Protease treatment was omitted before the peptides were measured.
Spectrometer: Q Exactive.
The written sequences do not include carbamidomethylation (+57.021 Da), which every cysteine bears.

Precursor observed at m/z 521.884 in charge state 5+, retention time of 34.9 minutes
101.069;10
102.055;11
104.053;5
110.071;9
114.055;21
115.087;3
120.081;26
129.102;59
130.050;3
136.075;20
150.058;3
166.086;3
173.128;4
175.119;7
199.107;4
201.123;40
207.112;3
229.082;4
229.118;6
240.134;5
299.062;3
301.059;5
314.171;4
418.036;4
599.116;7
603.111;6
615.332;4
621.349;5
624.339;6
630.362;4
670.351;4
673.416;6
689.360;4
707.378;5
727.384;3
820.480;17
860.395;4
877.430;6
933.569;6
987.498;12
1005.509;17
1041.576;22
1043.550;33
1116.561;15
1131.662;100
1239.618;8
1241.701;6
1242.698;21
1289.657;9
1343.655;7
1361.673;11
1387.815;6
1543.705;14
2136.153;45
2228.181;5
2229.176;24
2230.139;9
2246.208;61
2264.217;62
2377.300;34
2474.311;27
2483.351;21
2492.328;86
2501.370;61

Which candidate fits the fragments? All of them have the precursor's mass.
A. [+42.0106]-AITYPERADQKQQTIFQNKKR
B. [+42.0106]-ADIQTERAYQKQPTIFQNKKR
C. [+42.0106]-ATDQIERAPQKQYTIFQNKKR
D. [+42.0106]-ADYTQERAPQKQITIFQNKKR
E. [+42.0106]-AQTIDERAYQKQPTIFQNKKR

The answer is B.

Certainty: confident, 99%
Fragment matches: 102.06 -> Imm-E | 114.06 -> b1 | 120.08 -> Imm-F | 136.08 -> Imm-Y | 175.12 -> y1 | 199.11 -> internal-PT | 201.12 -> internal-DI-CO | 229.08 -> b2 | 229.12 -> internal-DI | 314.17 -> a3 | 621.35 -> y10-H2O 2+ | 630.36 -> y10 2+ | 673.42 -> y5 | 820.48 -> y6 | 933.57 -> y7 | 1131.66 -> y9 | 1241.70 -> y10-H2O | 1242.70 -> y10-NH3 | 1387.82 -> y11 | 2136.15 -> y17 | 2246.21 -> y18-H2O | 2264.22 -> y18 | 2377.30 -> y19 | 2474.31 -> y20-H2O | 2492.33 -> y20